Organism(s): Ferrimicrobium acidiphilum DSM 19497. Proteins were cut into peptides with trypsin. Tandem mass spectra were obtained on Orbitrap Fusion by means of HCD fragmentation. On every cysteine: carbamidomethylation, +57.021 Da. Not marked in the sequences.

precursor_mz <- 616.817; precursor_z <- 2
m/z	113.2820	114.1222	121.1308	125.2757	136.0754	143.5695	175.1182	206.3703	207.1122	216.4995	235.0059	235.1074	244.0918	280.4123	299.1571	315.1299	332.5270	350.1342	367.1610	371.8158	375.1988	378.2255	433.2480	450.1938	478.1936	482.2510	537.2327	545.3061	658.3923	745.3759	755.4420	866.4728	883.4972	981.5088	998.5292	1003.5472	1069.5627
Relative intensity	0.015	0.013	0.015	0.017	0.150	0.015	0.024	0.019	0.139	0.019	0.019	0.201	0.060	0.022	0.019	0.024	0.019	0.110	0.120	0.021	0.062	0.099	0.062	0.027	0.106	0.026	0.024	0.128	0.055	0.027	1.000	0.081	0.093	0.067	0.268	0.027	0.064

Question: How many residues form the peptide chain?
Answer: 11 residues in total.

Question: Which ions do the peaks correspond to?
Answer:
136.0754: imm Y
175.1182: y1
207.1122: a2
235.1074: b2
244.0918: internal DQ
315.1299: internal ADQ
350.1342: b3
375.1988: y3
378.2255: y7²⁺
433.2480: y8-H2O²⁺
478.1936: b4
545.3061: y5
658.3923: y6
755.4420: y7
866.4728: y8-NH3
883.4972: y8
981.5088: y9-NH3
998.5292: y9
1069.5627: y10

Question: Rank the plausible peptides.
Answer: YADQPLGLAER
Confidence: 99%